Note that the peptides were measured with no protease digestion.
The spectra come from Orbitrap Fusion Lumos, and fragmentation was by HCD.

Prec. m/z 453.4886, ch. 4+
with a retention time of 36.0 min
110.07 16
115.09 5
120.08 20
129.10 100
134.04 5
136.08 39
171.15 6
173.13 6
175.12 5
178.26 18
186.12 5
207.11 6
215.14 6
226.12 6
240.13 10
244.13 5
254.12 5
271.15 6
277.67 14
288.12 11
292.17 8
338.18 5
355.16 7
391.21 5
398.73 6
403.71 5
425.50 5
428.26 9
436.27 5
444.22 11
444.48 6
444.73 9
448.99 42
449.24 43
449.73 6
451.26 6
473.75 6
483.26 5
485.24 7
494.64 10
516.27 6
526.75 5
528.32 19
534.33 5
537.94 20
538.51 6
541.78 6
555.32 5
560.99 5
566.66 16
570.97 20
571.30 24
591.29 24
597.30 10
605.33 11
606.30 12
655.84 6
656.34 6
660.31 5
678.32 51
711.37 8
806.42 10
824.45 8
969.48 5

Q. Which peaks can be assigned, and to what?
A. 134.04 -> y1+ +D, 288.12 -> y3+ +PG, 444.22 -> y4+ +R, 591.29 -> y5+ +F, 678.32 -> y6+ +S, 806.42 -> y7+ +K, 403.71 -> y7++, 969.48 -> y8+ +Y, 485.24 -> y8++, 541.78 -> y9++ +I, 606.30 -> y10++ +E, 655.84 -> y11++ +V, 660.31 -> y6-H2O+, 597.30 -> y10-H2O++, 240.13 -> b2-H2O+, 355.16 -> b3-H2O+, 483.26 -> b4-H2O+, 711.37 -> b6-H2O+, 824.45 -> b7-H2O+, 448.99 -> prec-H2O++++, 449.24 -> prec-NH3++++, 244.13 -> internal KD, 292.17 -> internal YK, 391.21 -> internal SFR, 120.08 -> imm(F), 136.08 -> imm(Y), 656.34 -> y11++ iso1

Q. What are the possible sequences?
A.
1) EKDKVEIYKSFRPGD (99%)

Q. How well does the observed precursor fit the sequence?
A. Error in ppm: -0.5 (calculated m/z 453.4888).